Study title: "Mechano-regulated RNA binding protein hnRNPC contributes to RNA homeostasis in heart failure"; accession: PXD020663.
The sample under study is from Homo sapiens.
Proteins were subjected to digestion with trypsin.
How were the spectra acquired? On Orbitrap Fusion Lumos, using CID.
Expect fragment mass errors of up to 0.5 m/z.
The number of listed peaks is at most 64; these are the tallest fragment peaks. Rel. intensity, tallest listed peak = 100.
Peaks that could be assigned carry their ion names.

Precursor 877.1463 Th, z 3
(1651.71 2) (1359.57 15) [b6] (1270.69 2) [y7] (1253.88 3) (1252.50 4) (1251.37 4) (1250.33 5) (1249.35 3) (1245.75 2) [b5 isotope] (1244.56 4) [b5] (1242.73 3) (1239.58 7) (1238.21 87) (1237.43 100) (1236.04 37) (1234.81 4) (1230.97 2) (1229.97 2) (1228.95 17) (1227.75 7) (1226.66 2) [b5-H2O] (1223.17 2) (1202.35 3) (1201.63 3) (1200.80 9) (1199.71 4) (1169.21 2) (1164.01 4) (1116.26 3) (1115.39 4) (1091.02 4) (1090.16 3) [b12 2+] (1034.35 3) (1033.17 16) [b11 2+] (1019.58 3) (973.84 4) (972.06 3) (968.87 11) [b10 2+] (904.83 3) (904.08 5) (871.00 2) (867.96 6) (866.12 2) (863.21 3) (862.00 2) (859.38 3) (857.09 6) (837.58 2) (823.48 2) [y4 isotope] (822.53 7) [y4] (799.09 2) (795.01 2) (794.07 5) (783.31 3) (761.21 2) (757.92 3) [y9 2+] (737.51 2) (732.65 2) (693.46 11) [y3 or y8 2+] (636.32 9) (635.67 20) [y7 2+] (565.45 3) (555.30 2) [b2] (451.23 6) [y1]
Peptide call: (+304.21)-YSQK(+304.21)EDRYEEEIK(+304.21)
Assignment confidence: 99%
Molecular formula: C98[13C]21H188N22[15N]6O37 | Theoretical neutral mass: 2628.4217 Da | Precursor mass error: -1.8 ppm | Matched intensity: 21% | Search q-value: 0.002 | Protein: Tropomyosin alpha-1 chain (TPM1, P09493) | Protein's organism: Homo sapiens | Neutral mass: 2628.417 Da